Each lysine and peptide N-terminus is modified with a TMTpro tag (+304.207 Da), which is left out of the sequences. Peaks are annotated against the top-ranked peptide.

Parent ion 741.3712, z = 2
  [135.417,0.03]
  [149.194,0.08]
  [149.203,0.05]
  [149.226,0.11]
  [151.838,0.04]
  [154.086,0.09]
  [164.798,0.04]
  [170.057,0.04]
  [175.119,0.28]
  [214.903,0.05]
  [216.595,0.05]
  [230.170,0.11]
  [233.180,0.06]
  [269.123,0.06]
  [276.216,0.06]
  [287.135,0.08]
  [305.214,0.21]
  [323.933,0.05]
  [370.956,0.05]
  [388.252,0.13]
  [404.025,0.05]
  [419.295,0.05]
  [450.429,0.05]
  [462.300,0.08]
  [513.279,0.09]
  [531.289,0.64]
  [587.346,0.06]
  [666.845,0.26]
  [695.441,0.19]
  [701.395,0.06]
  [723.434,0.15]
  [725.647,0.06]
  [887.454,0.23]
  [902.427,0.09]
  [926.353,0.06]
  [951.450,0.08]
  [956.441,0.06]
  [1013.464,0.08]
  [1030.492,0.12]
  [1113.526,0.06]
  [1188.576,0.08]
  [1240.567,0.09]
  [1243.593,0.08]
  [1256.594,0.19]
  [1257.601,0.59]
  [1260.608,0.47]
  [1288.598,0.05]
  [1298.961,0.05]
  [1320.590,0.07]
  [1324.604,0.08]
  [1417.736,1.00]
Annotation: y(1) = 175.12 | y(2)-NH3 = 287.14 | intact tag = 305.21 | y(4)-H2O = 513.28 | y(4) = 531.29 | b(3)-CH4SO = 587.35 | b(6)-CH4SO = 887.45 | y(8) = 902.43 | b(6) = 951.45 | y(9)-NH3 = 1013.46 | y(9) = 1030.49
Ranked matches:
- M(ox)QANADQVER (confidence 90%)
Monoisotopic mass: 1480.7265 Da; Explained intensity: 28%; From protein: Envoplakin (Evpl, Q9D952); Taxon: Mus musculus; Residues the ladder does not order: A3-D6, Q7-E9

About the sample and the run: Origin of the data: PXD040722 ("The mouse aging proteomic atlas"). organism=Mus musculus. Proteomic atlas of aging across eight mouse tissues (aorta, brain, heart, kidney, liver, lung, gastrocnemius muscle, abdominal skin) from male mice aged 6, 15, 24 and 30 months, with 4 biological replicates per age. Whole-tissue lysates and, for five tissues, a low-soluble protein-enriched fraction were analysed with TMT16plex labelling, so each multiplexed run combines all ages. Recorded for this sample: strain: C57BL/6J; genotype: wild type; mixed in run: ages 6, 15, 24 and 30 months. The peptides result from digestion with trypsin. MS/MS acquired on Orbitrap Fusion Lumos.